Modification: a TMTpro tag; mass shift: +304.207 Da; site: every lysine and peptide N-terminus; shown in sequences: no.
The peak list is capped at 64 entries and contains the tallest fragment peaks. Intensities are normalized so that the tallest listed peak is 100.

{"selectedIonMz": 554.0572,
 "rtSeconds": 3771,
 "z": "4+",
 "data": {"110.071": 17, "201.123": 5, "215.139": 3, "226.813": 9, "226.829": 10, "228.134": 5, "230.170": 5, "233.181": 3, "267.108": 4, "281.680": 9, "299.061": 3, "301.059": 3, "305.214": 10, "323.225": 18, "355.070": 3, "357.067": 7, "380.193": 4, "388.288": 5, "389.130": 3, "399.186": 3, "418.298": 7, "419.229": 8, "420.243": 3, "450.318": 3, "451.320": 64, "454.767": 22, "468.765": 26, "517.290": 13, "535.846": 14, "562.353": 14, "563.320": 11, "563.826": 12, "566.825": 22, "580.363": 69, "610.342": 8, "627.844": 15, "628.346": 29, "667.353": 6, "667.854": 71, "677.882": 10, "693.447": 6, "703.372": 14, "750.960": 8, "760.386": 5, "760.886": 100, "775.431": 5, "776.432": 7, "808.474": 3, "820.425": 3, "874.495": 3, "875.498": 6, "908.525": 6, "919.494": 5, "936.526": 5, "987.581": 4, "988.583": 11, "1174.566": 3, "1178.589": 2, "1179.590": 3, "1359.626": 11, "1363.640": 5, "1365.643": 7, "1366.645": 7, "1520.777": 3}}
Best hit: DRFNVPVSDADIEK
Match probability: 99%
Modified residues: only the fixed ones
Elemental formula: C85[13C]14H159N21[15N]4O31
Calculated monoisotopic mass: 2212.1985 Da
Observed mass: 2212.200 Da
What each peak is: y1 (451.32), y2 (580.36), y3 (693.45), y4 (808.47), b1 (420.24), b4++ (419.23), b5 (936.53), b5++ (468.77), b6++ (517.29), b7++ (566.83), b8++ (610.34), b9++ (667.85), b10++ (703.37), b11 (1520.78), b11++ (760.89), y2-H2O (562.35), y2-H2O++ (281.68), b4-NH3 (820.43), b5-NH3 (919.49), a5 (908.53), SDAD internal (389.13), PVSD internal (399.19), intact tag (305.21)

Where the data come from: Proteins were cut into peptides with trypsin. Spectra from Orbitrap Fusion Lumos.